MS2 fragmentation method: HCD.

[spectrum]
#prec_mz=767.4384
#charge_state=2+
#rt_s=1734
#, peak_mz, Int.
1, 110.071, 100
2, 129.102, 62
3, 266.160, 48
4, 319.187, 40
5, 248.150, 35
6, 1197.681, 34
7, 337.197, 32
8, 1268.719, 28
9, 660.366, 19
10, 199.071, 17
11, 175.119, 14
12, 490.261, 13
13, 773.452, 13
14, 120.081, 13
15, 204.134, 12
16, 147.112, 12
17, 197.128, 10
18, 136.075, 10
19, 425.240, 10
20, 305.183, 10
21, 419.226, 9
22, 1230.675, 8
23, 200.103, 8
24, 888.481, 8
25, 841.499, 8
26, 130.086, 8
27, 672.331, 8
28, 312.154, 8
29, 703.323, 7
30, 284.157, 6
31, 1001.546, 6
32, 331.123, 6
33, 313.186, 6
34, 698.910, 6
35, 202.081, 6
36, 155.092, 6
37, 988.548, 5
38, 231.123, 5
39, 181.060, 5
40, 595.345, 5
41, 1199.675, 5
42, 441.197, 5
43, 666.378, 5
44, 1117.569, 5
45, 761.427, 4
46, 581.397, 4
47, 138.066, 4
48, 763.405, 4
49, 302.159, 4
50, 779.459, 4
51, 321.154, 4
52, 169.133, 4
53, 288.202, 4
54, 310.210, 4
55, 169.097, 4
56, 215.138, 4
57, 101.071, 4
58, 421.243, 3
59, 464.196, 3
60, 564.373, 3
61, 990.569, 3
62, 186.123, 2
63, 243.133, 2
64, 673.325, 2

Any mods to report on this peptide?
No, there is none to report.

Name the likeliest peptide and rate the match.
#1 HKAPVIDIGIANTGK (prob. 99%)

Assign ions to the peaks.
{"immonium H": 110.071, "y1-18": 129.102, "y1-17": 130.086, "y1": 147.112, "internal-AP": 169.097, "internal-PV-28": 169.133, "y2-18": 186.123, "internal-PV": 197.128, "y2": 204.134, "b2-18": 248.150, "b2": 266.160, "y3": 305.183, "internal-PVI": 310.210, "b3-18": 319.187, "b3": 337.197, "y4": 419.226, "internal-PVID": 425.240, "y5": 490.261, "internal-PVIDIG": 595.345, "y7": 660.366, "y14^2": 698.910, "b7": 761.427, "y8": 773.452, "y9": 888.481, "y12": 1197.681, "y13": 1268.719}